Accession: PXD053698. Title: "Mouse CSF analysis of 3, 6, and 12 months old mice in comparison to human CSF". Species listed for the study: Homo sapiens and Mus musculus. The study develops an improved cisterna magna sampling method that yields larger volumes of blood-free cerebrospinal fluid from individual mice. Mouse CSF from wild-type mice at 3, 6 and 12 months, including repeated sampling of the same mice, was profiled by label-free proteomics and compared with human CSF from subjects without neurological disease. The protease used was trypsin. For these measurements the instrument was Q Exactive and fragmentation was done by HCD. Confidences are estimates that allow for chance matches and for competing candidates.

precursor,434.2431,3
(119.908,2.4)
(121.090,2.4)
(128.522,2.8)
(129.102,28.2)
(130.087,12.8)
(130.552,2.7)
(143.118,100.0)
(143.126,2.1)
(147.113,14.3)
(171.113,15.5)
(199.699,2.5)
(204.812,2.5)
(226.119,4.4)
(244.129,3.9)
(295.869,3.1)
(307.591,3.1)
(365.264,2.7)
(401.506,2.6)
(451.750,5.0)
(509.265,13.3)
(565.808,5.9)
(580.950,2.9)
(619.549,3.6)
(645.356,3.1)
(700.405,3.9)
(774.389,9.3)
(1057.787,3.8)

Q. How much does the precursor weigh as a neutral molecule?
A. 1299.707 Da [(m/z − 1.00728) × 3].

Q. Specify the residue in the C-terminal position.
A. K (lysine).

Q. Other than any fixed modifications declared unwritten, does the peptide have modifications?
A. No, there is none to report.

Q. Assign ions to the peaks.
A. 129.102 -> y1-H2O, 130.087 -> y1-NH3, 143.118 -> a2, 147.113 -> y1, 171.113 -> b2, 244.129 -> int. DK, 451.750 -> y8++, 509.265 -> y9++, 565.808 -> y10++, 645.356 -> y6

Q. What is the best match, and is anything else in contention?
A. GILDKEEANAIK
Assignment confidence: near certain, 99%

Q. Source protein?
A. Secretogranin-3 (Scg3, P47867, Mus musculus), residues 454 to 465.

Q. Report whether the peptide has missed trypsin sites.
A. 1, after K5.